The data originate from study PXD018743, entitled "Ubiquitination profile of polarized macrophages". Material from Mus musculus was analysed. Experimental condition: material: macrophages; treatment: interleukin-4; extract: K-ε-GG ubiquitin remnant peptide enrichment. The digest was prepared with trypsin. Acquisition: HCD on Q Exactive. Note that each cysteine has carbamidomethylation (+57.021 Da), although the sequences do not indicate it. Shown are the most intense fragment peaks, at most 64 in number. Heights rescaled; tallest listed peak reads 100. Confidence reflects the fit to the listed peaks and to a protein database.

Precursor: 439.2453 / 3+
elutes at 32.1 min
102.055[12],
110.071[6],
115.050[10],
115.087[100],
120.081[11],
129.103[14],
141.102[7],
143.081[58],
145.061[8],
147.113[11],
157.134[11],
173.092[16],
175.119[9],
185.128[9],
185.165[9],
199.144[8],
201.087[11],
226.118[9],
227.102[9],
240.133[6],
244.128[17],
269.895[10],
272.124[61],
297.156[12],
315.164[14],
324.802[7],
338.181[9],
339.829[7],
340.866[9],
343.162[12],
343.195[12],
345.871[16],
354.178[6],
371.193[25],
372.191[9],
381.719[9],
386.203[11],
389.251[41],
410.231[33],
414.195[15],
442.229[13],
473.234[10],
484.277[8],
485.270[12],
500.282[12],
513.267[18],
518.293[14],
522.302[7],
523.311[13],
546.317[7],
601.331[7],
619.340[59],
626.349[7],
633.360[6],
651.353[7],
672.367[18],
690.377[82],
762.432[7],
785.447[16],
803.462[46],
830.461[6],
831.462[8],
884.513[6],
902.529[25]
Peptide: LNADVLKTAEK(gg), favoured, 75%; else LNADVLK(gg)TAEK, outside chance, 15%
Source protein: GTPase-activating protein and VPS9 domain-containing protein 1 (Gapvd1, Q6PAR5)
Location: 30-40
Interpreted peaks for the first candidate: immonium E at 102.055 | y1-NH3 at 244.128 | y2-H2O at 372.191 | a4 at 386.203 | b4 at 414.195 | a5 at 485.270 | y8-H2O^2 at 500.282 | b5 at 513.267 | b6 at 626.349 | y5-H2O at 672.367 | y5 at 690.377 | y6-H2O at 785.447 | y6 at 803.462 | y7-H2O at 884.513 | y7 at 902.529